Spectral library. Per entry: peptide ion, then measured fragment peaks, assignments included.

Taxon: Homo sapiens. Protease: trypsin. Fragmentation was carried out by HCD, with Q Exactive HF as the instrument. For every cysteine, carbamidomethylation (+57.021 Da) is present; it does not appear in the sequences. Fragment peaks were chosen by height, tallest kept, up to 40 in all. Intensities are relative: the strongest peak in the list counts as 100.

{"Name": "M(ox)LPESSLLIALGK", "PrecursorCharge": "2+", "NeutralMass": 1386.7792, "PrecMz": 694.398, "peaks": [[120.081,16],[124.112,4],[129.102,15,"y1-H2O"],[130.065,6],[130.086,6,"y1-NH3"],[136.076,11],[141.102,5],[147.113,6,"y1"],[159.092,7],[169.133,31],[175.119,4],[185.165,6],[199.108,9,"int. PE-CO"],[201.123,5,"int. SL"],[204.134,8,"y2"],[210.025,8],[213.160,5],[217.082,6,"int. ES"],[227.103,11,"int. PE"],[233.132,100,"a2"],[261.127,15,"b2"],[304.011,5],[314.135,6,"int. PES"],[317.218,5,"y3"],[388.255,10,"y4"],[501.339,7,"y5"],[564.337,21,"y11²⁺"],[614.423,4,"y6"],[618.381,5],[627.334,11,"int. PESSLL"],[731.466,7],[740.420,5],[809.451,8],[811.456,11],[814.540,4,"y8"],[844.548,6],[901.569,14,"y9"],[915.589,6],[1030.611,6,"y10"],[1127.666,41,"y11"]]}
Est. probability: 0.99